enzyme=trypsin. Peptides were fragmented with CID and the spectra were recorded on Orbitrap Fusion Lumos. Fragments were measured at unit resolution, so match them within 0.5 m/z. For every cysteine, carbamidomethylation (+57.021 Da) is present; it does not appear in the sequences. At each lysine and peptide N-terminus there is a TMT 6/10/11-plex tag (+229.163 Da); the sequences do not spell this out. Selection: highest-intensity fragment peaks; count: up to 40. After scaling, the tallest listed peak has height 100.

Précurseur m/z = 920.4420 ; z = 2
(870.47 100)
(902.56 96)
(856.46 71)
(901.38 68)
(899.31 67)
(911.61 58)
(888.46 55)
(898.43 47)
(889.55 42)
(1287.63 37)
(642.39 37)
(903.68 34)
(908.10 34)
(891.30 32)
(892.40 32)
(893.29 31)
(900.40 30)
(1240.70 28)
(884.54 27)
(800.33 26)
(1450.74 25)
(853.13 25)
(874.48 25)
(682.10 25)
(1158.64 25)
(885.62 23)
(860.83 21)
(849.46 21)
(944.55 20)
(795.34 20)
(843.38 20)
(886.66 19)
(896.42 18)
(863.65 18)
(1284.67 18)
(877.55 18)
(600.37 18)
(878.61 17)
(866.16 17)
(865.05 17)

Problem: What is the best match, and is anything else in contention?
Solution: {"CYELTTNEYVYR": "very high, 99%"}

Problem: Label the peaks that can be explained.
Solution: 600.37 -> y4, 843.38 -> y6, 944.55 -> y7, 1158.64 -> y9, 1287.63 -> y10, 1450.74 -> y11, 795.34 -> b4, 896.42 -> b5, 1240.70 -> b8, 911.61 -> precursor-H2O(2+)

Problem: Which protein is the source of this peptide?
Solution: Glucosidase 2 subunit beta (PRKCSH, P14314), residues 415 to 426.

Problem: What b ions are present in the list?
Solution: b4, b5 and b8.

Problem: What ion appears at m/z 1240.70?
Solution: m/z 1240.70, ion b8, the first 8 residues (CYELTTNE), charge 1+.